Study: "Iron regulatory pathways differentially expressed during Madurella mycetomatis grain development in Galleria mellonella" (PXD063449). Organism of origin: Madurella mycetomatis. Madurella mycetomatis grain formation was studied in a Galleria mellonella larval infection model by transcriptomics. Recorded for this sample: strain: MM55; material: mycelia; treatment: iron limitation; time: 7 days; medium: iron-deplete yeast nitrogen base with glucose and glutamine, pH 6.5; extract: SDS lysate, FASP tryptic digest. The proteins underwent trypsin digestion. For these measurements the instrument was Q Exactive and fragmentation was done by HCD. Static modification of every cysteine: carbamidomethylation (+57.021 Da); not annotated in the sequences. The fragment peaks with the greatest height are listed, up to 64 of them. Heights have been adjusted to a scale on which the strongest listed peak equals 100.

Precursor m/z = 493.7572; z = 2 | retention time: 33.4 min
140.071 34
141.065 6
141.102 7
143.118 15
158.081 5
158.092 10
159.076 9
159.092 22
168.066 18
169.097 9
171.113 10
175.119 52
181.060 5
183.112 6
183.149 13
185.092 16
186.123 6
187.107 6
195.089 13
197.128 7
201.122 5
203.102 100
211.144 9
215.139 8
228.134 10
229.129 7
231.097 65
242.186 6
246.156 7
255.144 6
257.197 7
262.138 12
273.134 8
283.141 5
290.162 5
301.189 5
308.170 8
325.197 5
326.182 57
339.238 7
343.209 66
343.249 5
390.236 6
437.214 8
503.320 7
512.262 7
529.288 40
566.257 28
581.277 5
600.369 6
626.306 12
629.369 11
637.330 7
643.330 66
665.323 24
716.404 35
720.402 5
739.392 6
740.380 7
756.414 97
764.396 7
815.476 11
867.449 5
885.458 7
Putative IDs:
1. TELNWPAR 0.99
PTMs: none; Chemical formula: C44H67N13O13; Monoisotopic mass: 985.4981 Da; Intensity explained: 60%; Cleavages seen: 7 of 7; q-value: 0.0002; Source protein: Trehalose phosphorylase (MMYC01_207158, A0A175W0C2); Precursor neutral mass: 985.500 Da; Peptide ends: one end was not made by the enzyme; Residues whose order the peaks leave open: none
Fragment matches: 175.119 = y1 +R, 246.156 = y2 +A, 343.209 = y3 +P, 529.288 = y4 +W, 643.330 = y5 +N, 756.414 = y6 +L, 885.458 = y7 +E, 231.097 = b2 +TE, 158.092 = y1-NH3, 229.129 = y2-NH3, 325.197 = y3-H2O, 326.182 = y3-NH3, 512.262 = y4-NH3, 739.392 = y6-NH3, 867.449 = y7-H2O, 203.102 = a2, 141.102 = internal PA-CO, 169.097 = internal PA, 228.134 = internal LN, 159.092 = imm W